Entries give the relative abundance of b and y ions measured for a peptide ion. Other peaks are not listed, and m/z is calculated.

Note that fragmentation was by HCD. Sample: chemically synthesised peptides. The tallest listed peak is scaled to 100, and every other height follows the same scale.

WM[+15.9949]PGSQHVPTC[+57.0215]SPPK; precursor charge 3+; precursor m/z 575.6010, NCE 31
147.113 ... 3 y1
244.166 ... 9 y2
334.122 ... 27 b2
341.218 ... 43 y3
393.694 ... 9 y7++
420.677 ... 14 b7++
428.250 ... 6 y4
470.211 ... 3 b8++
511.758 ... 2 y9++
575.787 ... 10 y10++
588.281 ... 6 y5
619.303 ... 3 y11++
647.814 ... 7 y12++
689.329 ... 6 y6
696.340 ... 97 y13++
703.287 ... 5 b6
769.858 ... 5 y14++
786.381 ... 100 y7
840.346 ... 3 b7
885.450 ... 14 y8
1022.509 ... 7 y9

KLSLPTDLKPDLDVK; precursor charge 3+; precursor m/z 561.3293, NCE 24
147.113 ... 15 y1
242.186 ... 15 b2
246.181 ... 100 y2
442.302 ... 10 b4
464.279 ... 35 y8++
474.292 ... 5 y4
604.848 ... 5 b11++
620.843 ... 20 y11++
686.372 ... 40 y6
718.903 ... 65 b13++
720.901 ... 35 y13++
755.430 ... 20 b7
777.443 ... 25 y14++
868.514 ... 10 b8

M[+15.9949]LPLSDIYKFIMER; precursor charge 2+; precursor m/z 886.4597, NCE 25
175.119 ... 4 y1
261.127 ... 11 b2
435.202 ... 3 y3
471.264 ... 2 b4
548.286 ... 2 y4
651.332 ... 3 y10++
673.323 ... 3 b6
695.354 ... 4 y5
707.874 ... 2 y11++
756.400 ... 100 y12++
786.407 ... 2 b7
823.449 ... 5 y6
949.470 ... 2 b8
986.513 ... 5 y7
1099.597 ... 4 y8
1214.624 ... 5 y9
1301.656 ... 8 y10
1337.717 ... 3 b11
1511.793 ... 27 y12
1597.800 ... 2 b13

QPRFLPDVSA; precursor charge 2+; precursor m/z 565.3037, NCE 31
177.087 ... 51 y2
276.155 ... 1 y3
370.216 ... 1 b6++
427.730 ... 6 b7++
477.264 ... 5 b8++
488.235 ... 5 y5
520.780 ... 2 b9++
529.288 ... 2 b4
642.372 ... 21 b5
739.425 ... 1 b6
854.452 ... 100 b7
953.520 ... 32 b8

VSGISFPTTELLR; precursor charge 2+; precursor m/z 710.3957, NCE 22
175.119 ... 3 y1
187.108 ... 6 b2
244.129 ... 12 b3
288.203 ... 2 y2
357.213 ... 26 b4
401.287 ... 2 y3
415.243 ... 3 y7++
444.245 ... 9 b5
488.777 ... 3 y8++
530.330 ... 2 y4
532.293 ... 2 y9++
588.835 ... 2 y10++
591.314 ... 24 b6
617.346 ... 8 y11++
631.377 ... 2 y5
660.862 ... 7 y12++
732.425 ... 3 y6
829.478 ... 100 y7
976.546 ... 26 y8
1063.578 ... 65 y9
1176.662 ... 2 y10
1233.684 ... 5 y11
1320.716 ... 1 y12

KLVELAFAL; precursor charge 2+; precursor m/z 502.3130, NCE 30
132.102 ... 91 y1
203.139 ... 66 y2
242.186 ... 3 b2
327.713 ... 4 b6++
341.255 ... 8 b3
350.207 ... 5 y3
470.297 ... 6 b4
583.381 ... 17 b5
654.419 ... 89 b6
801.487 ... 100 b7
872.524 ... 62 b8

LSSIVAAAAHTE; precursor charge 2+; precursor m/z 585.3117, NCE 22
148.060 ... 6 y1
201.123 ... 28 b2
249.108 ... 7 y2
288.155 ... 13 b3
385.196 ... 6 y8++
386.167 ... 14 y3
401.239 ... 21 b4
441.738 ... 2 y9++
457.204 ... 16 y4
485.254 ... 6 y10++
500.308 ... 19 b5
528.241 ... 30 y5
528.770 ... 2 y11++
571.345 ... 10 b6
599.278 ... 51 y6
642.382 ... 5 b7
670.315 ... 100 y7
713.419 ... 4 b8
769.384 ... 91 y8
784.456 ... 2 b9
882.468 ... 11 y9
921.515 ... 4 b10
969.500 ... 31 y10
1022.563 ... 2 b11
1056.532 ... 11 y11

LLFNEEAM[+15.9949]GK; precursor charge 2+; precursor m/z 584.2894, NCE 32
147.113 ... 4 y1
204.134 ... 10 y2
227.175 ... 63 b2
351.170 ... 16 y3
374.244 ... 2 b3
397.671 ... 1 y7++
422.207 ... 22 y4
471.205 ... 9 y8++
527.747 ... 2 y9++
551.249 ... 24 y5
680.292 ... 33 y6
794.335 ... 65 y7
941.403 ... 100 y8
1054.487 ... 11 y9

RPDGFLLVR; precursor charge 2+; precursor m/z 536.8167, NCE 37
175.119 ... 81 y1
254.161 ... 27 b2
274.187 ... 3 y2
369.188 ... 55 b3
387.271 ... 5 y3
426.210 ... 4 b4
458.766 ... 6 y8++
500.355 ... 4 y4
573.278 ... 19 b5
647.424 ... 5 y5
686.362 ... 47 b6
704.445 ... 100 y6
799.446 ... 51 b7
819.472 ... 41 y7
898.515 ... 14 b8
916.525 ... 62 y8

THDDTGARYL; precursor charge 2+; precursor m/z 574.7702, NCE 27
239.114 ... 69 b2
295.165 ... 2 y2
354.141 ... 14 b3
427.691 ... 6 b8++
451.266 ... 2 y3
469.168 ... 9 b4
509.223 ... 8 b9++
522.303 ... 2 y4
524.246 ... 60 y9++
570.215 ... 4 b5
579.325 ... 11 y5
680.373 ... 19 y6
698.274 ... 2 b7
795.400 ... 22 y7
854.375 ... 1 b8
910.427 ... 100 y8

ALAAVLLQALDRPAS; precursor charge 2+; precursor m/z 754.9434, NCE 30
185.128 ... 27 b2
256.166 ... 53 b3
274.140 ... 42 y3
327.203 ... 73 b4
426.271 ... 74 b5
430.241 ... 40 y4
539.355 ... 52 b6
545.268 ... 34 y5
652.439 ... 16 b7
658.352 ... 47 y6
729.389 ... 69 y7
780.498 ... 5 b8
851.535 ... 11 b9
857.448 ... 85 y8
970.532 ... 98 y9
1083.616 ... 100 y10
1182.684 ... 34 y11
1235.747 ... 37 b12
1253.721 ... 11 y12
1324.758 ... 11 y13

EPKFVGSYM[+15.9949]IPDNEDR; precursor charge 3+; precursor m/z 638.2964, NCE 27
175.119 ... 4 y1
290.146 ... 2 y2
373.159 ... 37 y6++
429.701 ... 4 y7++
454.729 ... 1 b8++
528.247 ... 6 b9++
533.231 ... 8 y4
648.258 ... 7 y5
745.311 ... 100 y6
858.395 ... 11 y7
908.451 ... 3 b8
1005.431 ... 2 y8
1055.487 ... 6 b9
1168.571 ... 2 b10

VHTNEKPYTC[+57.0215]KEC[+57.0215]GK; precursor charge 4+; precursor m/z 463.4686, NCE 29
147.113 ... 7 y1
204.134 ... 6 y2
237.135 ... 34 b2
338.182 ... 4 b3
364.165 ... 9 y3
381.504 ... 24 y9+++
391.170 ... 4 y6++
441.694 ... 6 y7++
452.225 ... 6 b4
485.243 ... 3 b8++
493.208 ... 12 y4
505.231 ... 5 y12+++
523.226 ... 13 y8++
538.913 ... 38 y13+++
568.920 ... 5 b14+++
571.752 ... 100 y9++
581.268 ... 17 b5
584.599 ... 52 y14+++
615.782 ... 2 b10++
621.302 ... 12 y5
635.800 ... 4 y10++
700.321 ... 9 y11++
709.363 ... 4 b6
757.342 ... 7 y12++
781.333 ... 7 y6
807.866 ... 2 y13++
882.381 ... 16 y7
1045.444 ... 5 y8
1142.497 ... 5 y9

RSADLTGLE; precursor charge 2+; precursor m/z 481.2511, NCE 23
148.060 ... 50 y1
261.145 ... 12 y2
318.166 ... 6 y3
351.182 ... 5 b7++
407.725 ... 6 b8++
419.214 ... 4 y4
430.204 ... 3 b4
543.289 ... 8 b5
644.336 ... 22 b6
701.358 ... 100 b7
814.442 ... 67 b8